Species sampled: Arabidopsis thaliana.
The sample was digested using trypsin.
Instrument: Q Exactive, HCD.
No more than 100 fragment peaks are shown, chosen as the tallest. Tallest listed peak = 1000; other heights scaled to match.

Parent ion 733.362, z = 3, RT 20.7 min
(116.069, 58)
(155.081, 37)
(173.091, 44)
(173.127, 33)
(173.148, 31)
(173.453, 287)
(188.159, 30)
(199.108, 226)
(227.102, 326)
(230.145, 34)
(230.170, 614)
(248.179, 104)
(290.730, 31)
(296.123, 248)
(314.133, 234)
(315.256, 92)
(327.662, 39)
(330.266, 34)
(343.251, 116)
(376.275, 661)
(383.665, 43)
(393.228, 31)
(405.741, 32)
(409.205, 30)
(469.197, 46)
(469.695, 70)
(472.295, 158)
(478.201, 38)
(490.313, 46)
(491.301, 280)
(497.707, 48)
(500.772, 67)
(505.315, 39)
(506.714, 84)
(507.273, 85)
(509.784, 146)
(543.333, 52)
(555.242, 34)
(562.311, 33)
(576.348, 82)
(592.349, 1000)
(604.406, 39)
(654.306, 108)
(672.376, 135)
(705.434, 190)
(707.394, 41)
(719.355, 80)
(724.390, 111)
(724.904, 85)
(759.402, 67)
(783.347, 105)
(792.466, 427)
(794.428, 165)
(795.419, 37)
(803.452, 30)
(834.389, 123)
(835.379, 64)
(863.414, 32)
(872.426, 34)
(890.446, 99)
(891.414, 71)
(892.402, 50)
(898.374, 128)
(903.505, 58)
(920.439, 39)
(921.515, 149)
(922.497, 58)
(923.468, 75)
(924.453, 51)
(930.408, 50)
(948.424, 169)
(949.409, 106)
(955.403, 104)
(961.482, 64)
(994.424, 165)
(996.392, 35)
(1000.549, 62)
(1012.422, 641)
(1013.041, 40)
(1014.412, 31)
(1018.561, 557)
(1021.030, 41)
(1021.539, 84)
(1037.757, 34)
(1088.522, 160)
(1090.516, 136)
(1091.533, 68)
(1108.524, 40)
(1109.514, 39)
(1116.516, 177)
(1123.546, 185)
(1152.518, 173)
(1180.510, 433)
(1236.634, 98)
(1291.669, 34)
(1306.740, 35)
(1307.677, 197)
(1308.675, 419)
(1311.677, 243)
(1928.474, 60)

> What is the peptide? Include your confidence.
(+229.16)-YNM(+15.99)EN(+0.98)GGPAPESITDK(+229.16) [confident]

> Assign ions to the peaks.
376.275 y1 | 491.301 y2 | 592.349 y3 | 705.434 y4 | 792.466 y5 | 921.515 y6 | 1018.561 y7 | 509.784 y7(2+) | 393.228 b1 | 507.273 b2 | 654.306 b3 | 783.347 b4 | 898.374 b5 | 955.403 b6 | 1012.422 b7 | 1180.510 b9 | 903.505 y6-18 | 1000.549 y7-18 | 500.772 y7-18(2+) | 719.355 b4-64 | 948.424 b7-64 | 994.424 b7-18 | 1116.516 b9-64 | 1152.518 a9 | 155.081 GP internal | 199.108 PE-28 internal | 227.102 PE internal | 296.123 PES-18 internal | 314.133 PES internal | 230.170 whole tag

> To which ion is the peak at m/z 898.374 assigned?
Ion b5 is the peak at m/z 898.374: the first 5 residues (YNMEN), charge 1+.

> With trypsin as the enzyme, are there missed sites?
Missed sites: 0.

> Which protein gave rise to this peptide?
Probable phosphoglucomutase, cytoplasmic 1 (At1g23190, O49299), residues 137 to 152 (not unique: other genes encoding it, 7).